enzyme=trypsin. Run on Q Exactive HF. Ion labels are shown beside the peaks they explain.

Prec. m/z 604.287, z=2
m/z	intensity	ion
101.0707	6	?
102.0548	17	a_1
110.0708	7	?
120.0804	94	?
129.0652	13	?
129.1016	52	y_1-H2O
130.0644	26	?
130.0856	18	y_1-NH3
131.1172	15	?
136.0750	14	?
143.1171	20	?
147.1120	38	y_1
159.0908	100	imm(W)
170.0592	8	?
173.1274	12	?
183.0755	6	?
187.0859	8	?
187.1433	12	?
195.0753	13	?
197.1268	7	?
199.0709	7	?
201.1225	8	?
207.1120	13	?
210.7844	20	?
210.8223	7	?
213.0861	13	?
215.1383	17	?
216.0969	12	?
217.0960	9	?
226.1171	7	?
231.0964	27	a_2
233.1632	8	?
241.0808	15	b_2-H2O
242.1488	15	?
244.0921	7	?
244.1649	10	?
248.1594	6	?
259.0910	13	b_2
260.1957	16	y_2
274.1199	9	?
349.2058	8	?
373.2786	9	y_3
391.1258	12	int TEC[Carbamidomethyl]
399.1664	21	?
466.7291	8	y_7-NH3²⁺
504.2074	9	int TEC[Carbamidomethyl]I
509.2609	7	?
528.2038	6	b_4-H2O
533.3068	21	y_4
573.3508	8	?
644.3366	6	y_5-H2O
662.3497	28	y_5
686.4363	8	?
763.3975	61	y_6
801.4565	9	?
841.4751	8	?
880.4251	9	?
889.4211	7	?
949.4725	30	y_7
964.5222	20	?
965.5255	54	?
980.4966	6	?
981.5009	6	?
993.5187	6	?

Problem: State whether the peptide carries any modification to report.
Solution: Yes, modified as follows: carbamidomethylation on C6.

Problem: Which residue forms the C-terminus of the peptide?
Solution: Lysine, symbol K.

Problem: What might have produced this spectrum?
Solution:
1. EEWTEC[Carbamidomethyl]ILK, probability 99%

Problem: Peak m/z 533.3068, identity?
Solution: The ion at m/z 533.3068 is y_4, corresponding to the last 4 residues (CILK), charge 1+.

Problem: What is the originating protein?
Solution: Hemicentin-1-like (LOC116297261, A0A6P8I0R0, Actinia tenebrosa), residues 120 to 128.

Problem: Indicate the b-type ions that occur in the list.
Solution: b2.

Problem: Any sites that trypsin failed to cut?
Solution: No missed cleavages.